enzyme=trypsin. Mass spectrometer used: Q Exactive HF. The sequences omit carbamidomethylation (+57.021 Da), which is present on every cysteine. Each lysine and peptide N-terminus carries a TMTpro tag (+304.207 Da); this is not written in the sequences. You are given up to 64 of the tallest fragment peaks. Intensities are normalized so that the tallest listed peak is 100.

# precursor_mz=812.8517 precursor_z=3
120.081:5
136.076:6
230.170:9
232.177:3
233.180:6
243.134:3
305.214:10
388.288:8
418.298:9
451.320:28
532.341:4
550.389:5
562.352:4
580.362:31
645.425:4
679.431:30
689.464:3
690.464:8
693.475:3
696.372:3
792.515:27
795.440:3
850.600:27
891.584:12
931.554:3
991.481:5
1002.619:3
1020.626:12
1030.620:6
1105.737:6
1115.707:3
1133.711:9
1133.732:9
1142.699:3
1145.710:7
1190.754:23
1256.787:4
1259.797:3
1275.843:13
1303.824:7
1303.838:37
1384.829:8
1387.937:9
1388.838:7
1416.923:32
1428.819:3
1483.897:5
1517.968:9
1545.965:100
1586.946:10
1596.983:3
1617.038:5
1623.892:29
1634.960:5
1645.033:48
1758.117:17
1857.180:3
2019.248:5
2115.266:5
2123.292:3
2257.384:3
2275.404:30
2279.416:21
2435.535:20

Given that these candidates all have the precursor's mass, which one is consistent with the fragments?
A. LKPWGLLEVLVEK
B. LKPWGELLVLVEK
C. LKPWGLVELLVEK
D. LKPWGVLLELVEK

Best fit: A

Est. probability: 0.99
Marked peaks: 243.134 -> internal LE, 305.214 -> whole tag, 418.298 -> b1, 451.320 -> y1, 562.352 -> y2-H2O, 580.362 -> y2, 679.431 -> y3, 696.372 -> internal PWGLLE, 792.515 -> y4, 850.600 -> b2, 891.584 -> y5, 1002.619 -> y6-H2O, 1020.626 -> y6, 1105.737 -> a4, 1133.711 -> y7, 1133.732 -> b4, 1190.754 -> b5, 1275.843 -> a6, 1303.824 -> y9, 1303.838 -> b6, 1416.923 -> b7, 1517.968 -> a8, 1545.965 -> b8, 1586.946 -> y11, 1617.038 -> a9, 1645.033 -> b9, 1758.117 -> b10, 1857.180 -> b11, 2019.248 -> y12